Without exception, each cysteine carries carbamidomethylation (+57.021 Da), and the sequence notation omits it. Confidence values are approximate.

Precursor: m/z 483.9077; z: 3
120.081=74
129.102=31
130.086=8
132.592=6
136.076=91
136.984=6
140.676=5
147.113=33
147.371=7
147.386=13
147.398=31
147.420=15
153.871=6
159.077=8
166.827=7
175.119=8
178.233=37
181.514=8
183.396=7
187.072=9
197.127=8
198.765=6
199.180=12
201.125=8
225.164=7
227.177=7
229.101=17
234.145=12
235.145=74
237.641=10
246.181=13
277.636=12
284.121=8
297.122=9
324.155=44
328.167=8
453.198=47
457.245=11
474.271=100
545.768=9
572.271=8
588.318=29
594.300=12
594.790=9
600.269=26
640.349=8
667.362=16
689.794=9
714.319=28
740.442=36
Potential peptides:
* YVPPEEFNPMVK: confident, 99%
Molecular formula: C68H100N14O19S
Calculated mass: 1448.7010 Da
Precursor mass error: +0.2 ppm
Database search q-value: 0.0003
Source protein: Large ribosomal subunit protein uL3m (LOC113493294, A0A7E5VFE7)
Location: 128-139
Neutral mass: 1448.701 Da
Assigned peaks: Imm-F = 120.081 | y1-H2O = 129.102 | y1-NH3 = 130.086 | Imm-Y = 136.076 | y1 = 147.113 | VP internal = 197.127 | PM internal = 229.101 | a2 = 235.145 | y4²⁺ = 237.641 | y2 = 246.181 | PPE internal = 324.155 | PMV internal = 328.167 | PPEE internal = 453.198 | b4 = 457.245 | y4 = 474.271 | y9²⁺ = 545.768 | y5 = 588.318 | PPEEF internal = 600.269

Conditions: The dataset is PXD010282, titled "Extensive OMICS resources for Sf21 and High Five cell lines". Organisms in this study: Spodoptera frugiperda and Trichoplusia ni. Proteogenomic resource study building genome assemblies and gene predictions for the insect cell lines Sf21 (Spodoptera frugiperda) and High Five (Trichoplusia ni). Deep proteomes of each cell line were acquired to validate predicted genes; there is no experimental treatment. Sample conditions: strain: High Five; material: cells; extract: tryptic peptides, high pH reversed-phase prefractionated; method: MaxQuant Andromeda peak list, HCD FTMS. Proteolysis was carried out with trypsin. The software merged each recognised isotope cluster into one peak at charge 1.